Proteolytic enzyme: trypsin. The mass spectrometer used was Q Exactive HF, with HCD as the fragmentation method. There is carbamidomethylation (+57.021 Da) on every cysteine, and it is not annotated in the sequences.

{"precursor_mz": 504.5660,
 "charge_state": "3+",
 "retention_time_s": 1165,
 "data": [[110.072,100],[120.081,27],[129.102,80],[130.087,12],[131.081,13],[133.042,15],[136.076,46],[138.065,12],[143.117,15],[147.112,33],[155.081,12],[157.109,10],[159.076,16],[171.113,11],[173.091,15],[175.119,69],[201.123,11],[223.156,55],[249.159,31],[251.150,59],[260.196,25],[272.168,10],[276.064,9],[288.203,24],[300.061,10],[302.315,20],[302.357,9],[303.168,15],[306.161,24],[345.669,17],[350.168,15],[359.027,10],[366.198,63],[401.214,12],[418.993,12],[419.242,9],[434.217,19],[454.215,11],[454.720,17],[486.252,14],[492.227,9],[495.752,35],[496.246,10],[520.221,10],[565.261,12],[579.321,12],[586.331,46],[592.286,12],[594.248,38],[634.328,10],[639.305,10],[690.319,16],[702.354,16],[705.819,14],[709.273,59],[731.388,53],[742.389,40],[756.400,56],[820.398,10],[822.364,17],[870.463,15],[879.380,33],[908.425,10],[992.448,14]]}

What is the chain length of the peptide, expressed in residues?
13 residues in total.

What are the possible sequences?
TGSHHLGIDCMQR [very strong]

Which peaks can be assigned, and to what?
immonium H at 110.072, a2 at 131.081, immonium C(cam) at 133.042, y1-H2O at 157.109, b2 at 159.076, y1 at 175.119, b7²⁺ at 345.669, y3 at 434.217, a5 at 492.227, b5 at 520.221, y9²⁺ at 565.261, y4 at 594.248, b7 at 690.319, y12²⁺ at 705.819, y5 at 709.273, y6 at 822.364, y7 at 879.380, y8 at 992.448

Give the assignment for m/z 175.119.
Peak m/z 175.119 -> y1: the last residue (R), charge 1+.

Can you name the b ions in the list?
b2, b5 and b7.

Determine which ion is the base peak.
The m/z 110.072 peak is immonium H, meaning the immonium ion of histidine.